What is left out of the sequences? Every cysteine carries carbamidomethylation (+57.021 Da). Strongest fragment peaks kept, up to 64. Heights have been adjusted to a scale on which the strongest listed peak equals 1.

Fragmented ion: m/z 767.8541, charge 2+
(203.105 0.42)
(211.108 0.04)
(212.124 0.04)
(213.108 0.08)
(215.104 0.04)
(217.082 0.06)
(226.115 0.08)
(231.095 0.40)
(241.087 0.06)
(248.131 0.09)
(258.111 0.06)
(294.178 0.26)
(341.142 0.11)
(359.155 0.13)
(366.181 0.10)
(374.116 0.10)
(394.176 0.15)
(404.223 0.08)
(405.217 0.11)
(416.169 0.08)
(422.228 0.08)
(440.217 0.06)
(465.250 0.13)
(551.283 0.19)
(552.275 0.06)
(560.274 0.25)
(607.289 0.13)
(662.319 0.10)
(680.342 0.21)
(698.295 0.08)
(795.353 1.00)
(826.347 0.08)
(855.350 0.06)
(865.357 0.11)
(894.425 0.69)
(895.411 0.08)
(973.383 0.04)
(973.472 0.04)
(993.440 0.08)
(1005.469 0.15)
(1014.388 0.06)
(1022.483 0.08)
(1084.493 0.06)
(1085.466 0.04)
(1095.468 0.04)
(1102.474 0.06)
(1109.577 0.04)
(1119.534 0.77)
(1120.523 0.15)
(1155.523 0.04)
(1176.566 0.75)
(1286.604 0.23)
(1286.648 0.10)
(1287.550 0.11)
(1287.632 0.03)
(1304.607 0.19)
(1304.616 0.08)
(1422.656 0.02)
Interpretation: TEQGPQVDEEQFK
Confidence in the match: high
Elemental formula: C65H99N17O26
Theoretical neutral mass: 1533.6947 Da
Explained intensity: 67%
Bond coverage: 8 of 12
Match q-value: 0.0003
Precursor neutral mass: 1533.694 Da
Order taken from the database: T1-E2, D8-E9, E10-Q11, F12-K13
Explained peaks: a2 203.105, int. VD 215.104, b2 231.095, int. EQ 258.111, y2 294.178, b3-H2O 341.142, b3 359.155, y3-NH3 405.217, b4 416.169, int. PQVD 440.217, y4 551.283, y9 2+ 560.274, y5-H2O 662.319, y6 795.353, y7 894.425, y8-NH3 1005.469, y8 1022.483, b10-H2O 1095.468, y9 1119.534, y10 1176.566, y11-H2O 1286.604, y11 1304.616

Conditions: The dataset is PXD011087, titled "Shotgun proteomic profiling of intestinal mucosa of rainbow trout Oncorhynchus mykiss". The sample originates from Oncorhynchus mykiss. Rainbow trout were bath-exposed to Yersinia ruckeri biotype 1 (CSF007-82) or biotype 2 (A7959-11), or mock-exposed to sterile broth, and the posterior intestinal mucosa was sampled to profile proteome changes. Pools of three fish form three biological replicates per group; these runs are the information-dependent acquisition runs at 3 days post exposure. The sample: material: posterior intestinal mucosa; treatment: Yersinia ruckeri biotype 2 (A7959-11) bath exposure; time: 3 days post exposure; extract: FASP tryptic digest. The digesting enzyme was trypsin. Source instrument: TripleTOF 5600.